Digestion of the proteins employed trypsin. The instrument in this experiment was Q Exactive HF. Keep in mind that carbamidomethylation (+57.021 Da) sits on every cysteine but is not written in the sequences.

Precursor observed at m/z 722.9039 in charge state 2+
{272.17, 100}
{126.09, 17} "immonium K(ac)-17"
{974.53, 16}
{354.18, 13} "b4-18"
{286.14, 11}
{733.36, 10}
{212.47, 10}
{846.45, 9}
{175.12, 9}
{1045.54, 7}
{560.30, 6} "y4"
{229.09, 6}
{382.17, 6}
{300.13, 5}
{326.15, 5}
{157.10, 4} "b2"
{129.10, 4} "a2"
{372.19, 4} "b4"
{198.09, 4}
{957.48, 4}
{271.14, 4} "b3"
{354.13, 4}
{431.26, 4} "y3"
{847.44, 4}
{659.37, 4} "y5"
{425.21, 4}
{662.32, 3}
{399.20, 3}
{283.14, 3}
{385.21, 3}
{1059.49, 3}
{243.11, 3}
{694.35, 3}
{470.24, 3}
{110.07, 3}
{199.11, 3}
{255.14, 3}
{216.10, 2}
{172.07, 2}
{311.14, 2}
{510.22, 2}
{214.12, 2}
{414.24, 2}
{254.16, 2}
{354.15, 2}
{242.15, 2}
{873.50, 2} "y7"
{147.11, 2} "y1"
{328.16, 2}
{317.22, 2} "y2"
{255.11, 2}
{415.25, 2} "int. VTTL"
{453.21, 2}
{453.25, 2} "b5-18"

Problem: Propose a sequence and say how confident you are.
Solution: GVNTVTTLVENK[Acetyl]K
Certainty: near certain

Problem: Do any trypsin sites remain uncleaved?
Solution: It has none.